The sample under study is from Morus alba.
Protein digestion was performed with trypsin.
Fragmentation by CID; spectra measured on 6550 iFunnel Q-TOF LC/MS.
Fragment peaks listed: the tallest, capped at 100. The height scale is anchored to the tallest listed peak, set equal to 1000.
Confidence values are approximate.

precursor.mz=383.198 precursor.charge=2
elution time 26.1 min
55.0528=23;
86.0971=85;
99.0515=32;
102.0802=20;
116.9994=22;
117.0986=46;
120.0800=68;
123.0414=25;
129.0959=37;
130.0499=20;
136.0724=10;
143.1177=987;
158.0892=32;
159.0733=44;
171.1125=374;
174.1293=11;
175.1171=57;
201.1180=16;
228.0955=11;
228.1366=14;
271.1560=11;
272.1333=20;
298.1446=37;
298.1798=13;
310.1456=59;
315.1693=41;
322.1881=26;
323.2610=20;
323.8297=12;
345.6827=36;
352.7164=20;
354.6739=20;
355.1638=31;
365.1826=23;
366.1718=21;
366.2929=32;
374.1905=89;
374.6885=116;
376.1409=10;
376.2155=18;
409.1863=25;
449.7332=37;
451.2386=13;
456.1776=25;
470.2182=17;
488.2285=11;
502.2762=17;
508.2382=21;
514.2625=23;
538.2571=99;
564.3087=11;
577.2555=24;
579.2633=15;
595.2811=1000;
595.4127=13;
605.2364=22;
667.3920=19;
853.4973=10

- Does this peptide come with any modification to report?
  No modifications to list.

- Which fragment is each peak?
  86.0971 -> imm. L/I; 120.0800 -> imm. F; 143.1177 -> a2; 171.1125 -> b2; 175.1171 -> y1; 228.1366 -> b3; 298.1446 -> y5^2; 315.1693 -> b4; 322.1881 -> y2; 345.6827 -> y6-18^2; 374.1905 -> prec-18^2; 374.6885 -> prec-17^2; 451.2386 -> y3; 538.2571 -> y4; 595.2811 -> y5

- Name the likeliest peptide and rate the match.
  GIGSEFR
Estimated probability: 85%
Lower-ranked matches: something else (15%)

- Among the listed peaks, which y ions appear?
  y1, y2, y3, y4 and y5.

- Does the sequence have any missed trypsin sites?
  No missed cleavages.

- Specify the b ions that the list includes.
  b2, b3 and b4.